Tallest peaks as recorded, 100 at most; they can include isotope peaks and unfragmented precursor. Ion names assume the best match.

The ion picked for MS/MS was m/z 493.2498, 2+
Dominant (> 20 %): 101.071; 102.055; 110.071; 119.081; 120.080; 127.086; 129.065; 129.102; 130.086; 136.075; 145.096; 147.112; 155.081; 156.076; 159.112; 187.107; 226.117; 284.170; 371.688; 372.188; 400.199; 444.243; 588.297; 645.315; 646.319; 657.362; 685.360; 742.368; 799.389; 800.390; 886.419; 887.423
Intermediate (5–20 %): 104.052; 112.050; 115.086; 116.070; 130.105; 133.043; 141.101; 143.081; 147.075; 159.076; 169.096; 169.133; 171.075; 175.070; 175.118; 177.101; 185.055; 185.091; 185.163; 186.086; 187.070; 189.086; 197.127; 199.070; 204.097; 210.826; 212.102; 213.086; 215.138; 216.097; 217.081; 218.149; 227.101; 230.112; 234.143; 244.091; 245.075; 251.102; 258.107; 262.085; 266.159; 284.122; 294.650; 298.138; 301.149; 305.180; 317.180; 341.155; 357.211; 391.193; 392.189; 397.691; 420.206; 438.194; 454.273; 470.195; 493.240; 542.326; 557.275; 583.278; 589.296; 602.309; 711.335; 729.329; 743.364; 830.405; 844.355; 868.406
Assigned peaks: 147.112 (y1+) | 234.143 (y2+) | 305.180 (y3+) | 420.206 (y4+) | 588.297 (y6+) | 294.650 (y6++) | 645.315 (y7+) | 742.368 (y8+) | 371.688 (y8++) | 799.389 (y9+) | 400.199 (y9++) | 886.419 (y10+) | 187.107 (b2+) | 129.102 (y1-H2O+) | 130.086 (y1-NH3+) | 391.193 (y9-H2O++) | 868.406 (y10-H2O+) | 169.096 (b2-H2O+) | 226.117 (b3-H2O+) | 159.112 (a2+) | 212.102 (internal GPG) | 258.107 (internal ADA) | 284.122 (internal PAD) | 438.194 (internal PGPAD) | 130.105 (y1-H2O+ iso1) | 372.188 (y8++ iso1) | 589.296 (y6+ iso1) | 646.319 (y7+ iso1) | 800.390 (y9+ iso1) | 887.423 (y10+ iso1)
Match: VSGPGPADASK (99%)
PTMs: none
Precursor error: -2.6 ppm
Intensity explained: 45%
Precursor neutral mass: 984.485 Da
Termini: one end was not made by the enzyme

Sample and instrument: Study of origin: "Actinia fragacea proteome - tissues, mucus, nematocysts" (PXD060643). The sample analysed here came from Actinia fragacea. Conditions of this sample: extract: SDT buffer protein extract, trypsin digest. The proteins were cleaved with trypsin. MS/MS on Q Exactive HF, fragmentation by HCD.